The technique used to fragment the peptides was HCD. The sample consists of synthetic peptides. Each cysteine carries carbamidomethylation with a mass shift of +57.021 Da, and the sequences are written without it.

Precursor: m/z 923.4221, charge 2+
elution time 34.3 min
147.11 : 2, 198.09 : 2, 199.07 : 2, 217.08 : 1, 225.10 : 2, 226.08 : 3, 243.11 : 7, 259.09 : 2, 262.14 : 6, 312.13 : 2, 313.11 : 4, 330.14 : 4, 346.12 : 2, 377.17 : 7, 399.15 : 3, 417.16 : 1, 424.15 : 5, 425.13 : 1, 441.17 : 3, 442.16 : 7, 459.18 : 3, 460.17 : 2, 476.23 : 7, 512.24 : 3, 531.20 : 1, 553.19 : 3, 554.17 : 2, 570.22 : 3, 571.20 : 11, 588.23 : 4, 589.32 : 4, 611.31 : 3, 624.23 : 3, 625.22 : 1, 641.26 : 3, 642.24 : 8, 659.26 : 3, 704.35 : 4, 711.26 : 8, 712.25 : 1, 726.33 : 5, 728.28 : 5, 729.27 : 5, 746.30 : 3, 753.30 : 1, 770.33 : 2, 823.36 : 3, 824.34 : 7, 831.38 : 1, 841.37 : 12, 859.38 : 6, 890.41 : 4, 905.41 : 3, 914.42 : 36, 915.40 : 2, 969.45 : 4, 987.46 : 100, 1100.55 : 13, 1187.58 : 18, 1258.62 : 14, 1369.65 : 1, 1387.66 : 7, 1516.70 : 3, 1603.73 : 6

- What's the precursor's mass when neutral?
  1844.830 Da, from (m/z − 1.00728) × 2.

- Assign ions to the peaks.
  147.11: y1; 262.14: y2; 377.17: y3; 476.23: y4; 589.32: y5; 704.35: y6; 890.41: y8; 987.46: y9; 1100.55: y10; 1187.58: y11; 1258.62: y12; 1387.66: y13; 1516.70: y14; 1603.73: y15; 243.11: b2; 330.14: b3; 459.18: b4; 588.23: b5; 659.26: b6; 746.30: b7; 859.38: b8; 969.45: y9-H2O; 1369.65: y13-H2O; 225.10: b2-H2O; 226.08: b2-NH3; 312.13: b3-H2O; 313.11: b3-NH3; 441.17: b4-H2O; 442.16: b4-NH3; 570.22: b5-H2O; 571.20: b5-NH3; 641.26: b6-H2O; 642.24: b6-NH3; 728.28: b7-H2O; 729.27: b7-NH3; 841.37: b8-H2O; 914.42: precursor-H2O++; 199.07: int SE-H2O; 217.08: int SE; 259.09: int EE; 346.12: int SEE; 399.15: int PGED; 417.16: int SEEA; 460.17: int NSEE; 512.24: int PGEDI

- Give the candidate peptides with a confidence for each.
  QNSEEASLPGEDIVDDK
Certainty: secure, 99%

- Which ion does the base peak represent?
  m/z 987.46 represents y9, namely the last 9 residues (PGEDIVDDK), charge 1+.